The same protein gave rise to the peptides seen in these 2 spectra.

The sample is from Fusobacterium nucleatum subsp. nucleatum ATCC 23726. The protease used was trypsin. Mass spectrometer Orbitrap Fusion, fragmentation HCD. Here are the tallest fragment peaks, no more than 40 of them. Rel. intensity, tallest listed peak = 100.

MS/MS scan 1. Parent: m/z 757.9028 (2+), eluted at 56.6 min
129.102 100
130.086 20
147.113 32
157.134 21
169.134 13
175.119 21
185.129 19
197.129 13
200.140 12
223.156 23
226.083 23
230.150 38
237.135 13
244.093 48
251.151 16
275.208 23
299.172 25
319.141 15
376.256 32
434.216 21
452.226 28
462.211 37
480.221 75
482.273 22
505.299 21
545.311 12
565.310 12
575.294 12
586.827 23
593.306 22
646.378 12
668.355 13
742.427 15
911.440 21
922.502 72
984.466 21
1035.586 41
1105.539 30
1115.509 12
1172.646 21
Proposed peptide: ENVHIGNFVETKK
Estimated confidence: 99%
Fragment annotation: 129.102 is y_1-H2O+, 480.221 is b_4+, 922.502 is y_8+, 244.093 is b_2+, 1035.586 is y_9+, 230.150 is internal TK, 462.211 is b_4-H2O+, 147.113 is y_1+, 376.256 is y_3+, 452.226 is a_4+, 275.208 is y_2+, 226.083 is b_2-H2O+, 223.156 is internal HI-CO, 586.827 is y_10++, 593.306 is b_5+, 505.299 is y_4+, 1172.646 is y_10+, 911.440 is b_8+, 130.086 is y_1-NH3+, 251.151 is internal HI, 319.141 is internal GNF, 237.135 is internal VH, 565.310 is a_5+, 575.294 is b_5-H2O+

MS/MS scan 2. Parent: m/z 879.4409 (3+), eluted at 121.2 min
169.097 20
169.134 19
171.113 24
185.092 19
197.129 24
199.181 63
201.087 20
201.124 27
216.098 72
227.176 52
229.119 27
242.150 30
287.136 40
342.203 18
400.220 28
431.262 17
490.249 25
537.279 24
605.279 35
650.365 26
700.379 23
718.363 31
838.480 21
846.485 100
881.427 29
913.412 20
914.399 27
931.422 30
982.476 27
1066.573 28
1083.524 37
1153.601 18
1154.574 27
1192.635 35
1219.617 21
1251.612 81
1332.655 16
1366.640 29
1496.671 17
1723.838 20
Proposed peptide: NTALMEDGVILIDPATTYIDDEVK
Estimated confidence: 99%
Fragment annotation: 1251.612 is y_11+, 216.098 is b_2+, 199.181 is internal IL-CO, 227.176 is internal IL, 287.136 is b_3+, 1083.524 is y_9+, 605.279 is y_5+, 718.363 is y_6+, 931.422 is b_9+, 1366.640 is y_12+, 881.427 is y_7+, 400.220 is b_4+, 982.476 is y_8+, 229.119 is internal ID, 914.399 is b_9-NH3+, 201.124 is internal ID-CO, 490.249 is y_4+, 169.097 is internal PA, 913.412 is b_9-H2O+, 342.203 is internal LID

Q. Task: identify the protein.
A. Bifunctional protein GlmU (glmU, Q8RHM3).

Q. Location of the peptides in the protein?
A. NTALMEDGVILIDPATTYIDDEVK (240-263), ENVHIGNFVETKK (335-347).

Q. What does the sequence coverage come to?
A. 8%, that is 37 of 446 residues.